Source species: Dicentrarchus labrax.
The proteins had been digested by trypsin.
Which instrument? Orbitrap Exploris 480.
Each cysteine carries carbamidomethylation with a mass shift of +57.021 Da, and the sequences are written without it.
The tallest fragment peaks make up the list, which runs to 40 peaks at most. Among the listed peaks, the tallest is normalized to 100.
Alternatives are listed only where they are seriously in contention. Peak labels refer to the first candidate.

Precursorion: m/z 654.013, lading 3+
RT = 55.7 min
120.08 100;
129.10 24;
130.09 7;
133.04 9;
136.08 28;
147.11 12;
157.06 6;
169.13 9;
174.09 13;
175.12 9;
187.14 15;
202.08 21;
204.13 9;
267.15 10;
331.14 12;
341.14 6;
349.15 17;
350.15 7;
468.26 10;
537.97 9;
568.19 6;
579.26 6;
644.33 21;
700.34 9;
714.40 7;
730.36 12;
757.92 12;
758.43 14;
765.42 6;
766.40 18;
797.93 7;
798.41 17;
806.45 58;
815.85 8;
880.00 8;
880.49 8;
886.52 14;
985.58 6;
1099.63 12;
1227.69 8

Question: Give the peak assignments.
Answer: y1 +K 147.11; y2 +G 204.13; y8 886.52; y9 +V 985.58; y10 +N 1099.63; y11 +Q 1227.69; y13 2+ +SL 714.40; y14 2+ +S 757.92; y15 2+ +P 806.45; y15 3+ 537.97; b2 +NS 202.08; b3 +F 349.15; y1-H2O 129.10; y1-NH3 130.09; y15-NH3 2+ 797.93; b3-H2O 331.14; a2 174.09; Imm-F 120.08

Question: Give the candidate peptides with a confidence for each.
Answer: NSFPSSLQNVQVLRGEGK
Conf.: secure, 99%
Close rivals: none close